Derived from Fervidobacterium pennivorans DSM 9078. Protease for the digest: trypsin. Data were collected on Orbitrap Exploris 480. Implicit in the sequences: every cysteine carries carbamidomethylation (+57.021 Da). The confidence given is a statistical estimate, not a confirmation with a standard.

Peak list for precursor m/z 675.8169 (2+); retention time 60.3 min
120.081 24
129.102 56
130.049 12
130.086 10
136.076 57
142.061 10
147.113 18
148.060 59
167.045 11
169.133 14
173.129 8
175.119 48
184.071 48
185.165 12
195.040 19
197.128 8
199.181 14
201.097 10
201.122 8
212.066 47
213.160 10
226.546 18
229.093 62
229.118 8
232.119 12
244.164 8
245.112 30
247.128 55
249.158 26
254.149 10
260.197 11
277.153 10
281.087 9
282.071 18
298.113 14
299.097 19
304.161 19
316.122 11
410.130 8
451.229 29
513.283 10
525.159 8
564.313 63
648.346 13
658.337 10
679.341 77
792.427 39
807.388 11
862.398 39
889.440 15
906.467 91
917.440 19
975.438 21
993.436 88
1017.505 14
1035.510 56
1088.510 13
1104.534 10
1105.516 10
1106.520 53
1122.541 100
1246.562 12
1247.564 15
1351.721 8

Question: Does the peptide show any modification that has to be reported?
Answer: No modifications to list.

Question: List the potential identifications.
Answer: NNSENLDLFER
Probability: 99%
Alternatives: none

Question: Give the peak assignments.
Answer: 175.119 (y1), 304.161 (y2), 451.229 (y3), 564.313 (y4), 679.341 (y5), 792.427 (y6), 906.467 (y7), 1035.510 (y8), 1122.541 (y9), 229.093 (b2), 316.122 (b3), 889.440 (y7-NH3), 1017.505 (y8-H2O), 1104.534 (y9-H2O), 1105.516 (y9-NH3), 212.066 (b2-NH3), 298.113 (b3-H2O), 299.097 (b3-NH3), 201.097 (a2), 201.122 (int. LD-CO), 229.118 (int. LD), 120.081 (immonium F)

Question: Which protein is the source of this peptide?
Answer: K+ transport system, NAD-binding component (Ferpe_1953, H9UEQ9), residues 100 to 110.